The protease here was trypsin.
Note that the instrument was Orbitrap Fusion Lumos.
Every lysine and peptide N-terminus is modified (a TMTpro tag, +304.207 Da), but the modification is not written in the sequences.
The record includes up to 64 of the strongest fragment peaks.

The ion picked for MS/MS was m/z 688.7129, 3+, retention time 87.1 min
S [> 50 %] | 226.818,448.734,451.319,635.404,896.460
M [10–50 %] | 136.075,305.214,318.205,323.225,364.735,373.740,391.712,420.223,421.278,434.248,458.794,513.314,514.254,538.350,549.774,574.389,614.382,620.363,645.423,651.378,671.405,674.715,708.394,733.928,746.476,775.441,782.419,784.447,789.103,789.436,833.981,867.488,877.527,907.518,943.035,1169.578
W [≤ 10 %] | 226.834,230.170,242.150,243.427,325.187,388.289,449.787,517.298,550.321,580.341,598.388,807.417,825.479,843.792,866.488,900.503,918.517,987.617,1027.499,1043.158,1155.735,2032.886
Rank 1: GAFAMGGMAAFIPSK (firm)
Molecular formula: C82[13C]14H152N18[15N]4O23S2; Explained intensity: 31%; Bond coverage: 9 of 14; Order not fixed by the main ion series: G1-F3, F11-I12
Labelled peaks: 451.32 y1, 538.35 y2, 635.40 y3, 318.21 y3 2+, 580.34 b3, 651.38 b4, 782.42 b5, 896.46 b7, 1027.50 b8, 1169.58 b10, 305.21 tag ion